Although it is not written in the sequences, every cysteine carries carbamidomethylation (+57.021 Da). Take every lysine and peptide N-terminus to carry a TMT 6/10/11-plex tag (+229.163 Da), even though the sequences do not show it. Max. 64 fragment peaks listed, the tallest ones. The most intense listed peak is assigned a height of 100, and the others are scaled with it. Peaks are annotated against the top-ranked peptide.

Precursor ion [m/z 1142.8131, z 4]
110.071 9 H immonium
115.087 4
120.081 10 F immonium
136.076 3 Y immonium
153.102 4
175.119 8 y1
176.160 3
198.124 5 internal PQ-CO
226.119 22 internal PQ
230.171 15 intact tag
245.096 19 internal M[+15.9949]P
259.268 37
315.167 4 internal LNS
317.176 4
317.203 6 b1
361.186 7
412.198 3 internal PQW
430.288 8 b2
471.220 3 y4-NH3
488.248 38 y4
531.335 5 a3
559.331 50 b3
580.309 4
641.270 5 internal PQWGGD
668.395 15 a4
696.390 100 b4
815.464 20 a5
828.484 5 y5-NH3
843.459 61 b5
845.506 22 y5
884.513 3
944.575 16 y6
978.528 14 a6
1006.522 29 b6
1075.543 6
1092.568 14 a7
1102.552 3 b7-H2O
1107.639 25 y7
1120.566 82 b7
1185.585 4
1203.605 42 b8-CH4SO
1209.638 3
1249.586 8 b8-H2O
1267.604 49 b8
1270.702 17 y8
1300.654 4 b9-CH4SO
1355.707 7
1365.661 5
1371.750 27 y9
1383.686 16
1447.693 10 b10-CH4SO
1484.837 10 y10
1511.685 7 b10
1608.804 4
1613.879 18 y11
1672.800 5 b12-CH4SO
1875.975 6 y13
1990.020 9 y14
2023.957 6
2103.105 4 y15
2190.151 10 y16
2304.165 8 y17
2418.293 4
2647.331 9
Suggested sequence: SLEHFYNM[+15.9949]PM[+15.9949]PQWGGDLNSLNFDEITYYVKPSER, probability 90%
PTMs: oxidation on M8 and oxidation on M10
Precursor mass error: +7.9 ppm
Share of listed intensity explained: 87%
Backbone bonds with an ion: 23 of 33
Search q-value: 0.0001
Taxon: Bacillus subtilis
Observed mass: 4567.223 Da

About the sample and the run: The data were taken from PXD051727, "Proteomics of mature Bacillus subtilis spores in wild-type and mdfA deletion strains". The sample material stems from Bacillus subtilis PY79. Experimental condition: strain: PY79; material: mature spores; extract: high pH reversed-phase peptide fraction; fraction: 6. The protease used was trypsin. Spectra from Orbitrap Fusion.